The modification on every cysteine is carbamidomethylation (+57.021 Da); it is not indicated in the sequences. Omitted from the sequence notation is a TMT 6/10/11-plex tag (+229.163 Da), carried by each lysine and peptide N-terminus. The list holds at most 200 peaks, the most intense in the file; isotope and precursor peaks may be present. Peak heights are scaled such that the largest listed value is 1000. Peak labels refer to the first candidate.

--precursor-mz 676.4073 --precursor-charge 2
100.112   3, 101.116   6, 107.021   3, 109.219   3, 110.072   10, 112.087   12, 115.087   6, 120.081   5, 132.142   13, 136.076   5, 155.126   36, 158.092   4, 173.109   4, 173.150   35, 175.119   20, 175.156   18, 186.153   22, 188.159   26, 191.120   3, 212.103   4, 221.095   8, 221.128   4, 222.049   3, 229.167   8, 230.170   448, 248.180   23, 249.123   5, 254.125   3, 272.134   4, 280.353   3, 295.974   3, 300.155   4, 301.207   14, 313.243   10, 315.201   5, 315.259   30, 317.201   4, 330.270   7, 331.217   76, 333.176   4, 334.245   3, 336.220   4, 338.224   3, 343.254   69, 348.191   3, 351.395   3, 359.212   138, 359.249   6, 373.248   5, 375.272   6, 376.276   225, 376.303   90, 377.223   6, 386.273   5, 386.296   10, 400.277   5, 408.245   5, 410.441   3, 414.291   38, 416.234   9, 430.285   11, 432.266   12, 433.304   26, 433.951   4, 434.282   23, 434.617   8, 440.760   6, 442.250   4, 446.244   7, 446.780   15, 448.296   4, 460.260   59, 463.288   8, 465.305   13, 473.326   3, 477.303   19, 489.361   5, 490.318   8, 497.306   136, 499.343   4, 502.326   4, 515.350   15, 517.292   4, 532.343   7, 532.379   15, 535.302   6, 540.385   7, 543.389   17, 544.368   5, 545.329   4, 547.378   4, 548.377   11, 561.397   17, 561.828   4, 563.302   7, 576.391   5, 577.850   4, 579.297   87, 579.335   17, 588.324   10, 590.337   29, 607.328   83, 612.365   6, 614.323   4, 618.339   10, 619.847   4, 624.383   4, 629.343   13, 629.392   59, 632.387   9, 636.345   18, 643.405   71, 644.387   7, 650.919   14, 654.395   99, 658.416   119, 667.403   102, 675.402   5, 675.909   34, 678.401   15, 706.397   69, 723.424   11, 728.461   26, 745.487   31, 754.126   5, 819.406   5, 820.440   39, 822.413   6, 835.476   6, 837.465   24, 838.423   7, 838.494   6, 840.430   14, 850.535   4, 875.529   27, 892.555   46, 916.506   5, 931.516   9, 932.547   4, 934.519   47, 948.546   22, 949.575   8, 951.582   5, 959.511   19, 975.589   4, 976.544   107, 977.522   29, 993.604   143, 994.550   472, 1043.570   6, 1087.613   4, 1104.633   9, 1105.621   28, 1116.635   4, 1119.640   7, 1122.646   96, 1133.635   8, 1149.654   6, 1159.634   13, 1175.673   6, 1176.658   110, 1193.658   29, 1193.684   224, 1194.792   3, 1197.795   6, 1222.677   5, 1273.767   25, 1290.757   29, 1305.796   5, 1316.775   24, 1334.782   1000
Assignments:
- y1 +K, 376.28
- y2 +R, 532.38
- y4 +VN, 745.49
- y4++, 373.25
- y5 +F, 892.56
- y5++, 446.78
- y6 +T, 993.60
- y6++, 497.31
- b1 +E, 359.21
- b2 +T, 460.26
- b3 +F, 607.33
- b4 +V, 706.40
- b5 +N, 820.44
- b6 +R, 976.54
- y1-NH3, 359.25
- y2-NH3, 515.35
- y3-NH3, 629.39
- y4-NH3, 728.46
- y5-NH3, 875.53
- y6-H2O, 975.59
- b2-H2O, 442.25
- b6-NH3, 959.51
- a1, 331.22
- a2, 432.27
- a3, 579.34
- a4, 678.40
- a6, 948.55
- precursor-H2O++, 667.40
- internal TFV, 348.19
- immonium R-NH3, 112.09
- immonium F, 120.08
- cleaved tag, 230.17
Peptide: ETFVNRK, 99%
Calculated mass: 1350.8025 Da
Error: -1.8 ppm
Matched intensity: 35%

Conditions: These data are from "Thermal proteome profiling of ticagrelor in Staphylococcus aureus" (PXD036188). Material from Staphylococcus aureus was analysed. The sample: tmt mix: ticagrelor doses and temperatures (2D thermal proteome profiling). Cleavage enzyme: trypsin. The peptides were measured on Q Exactive.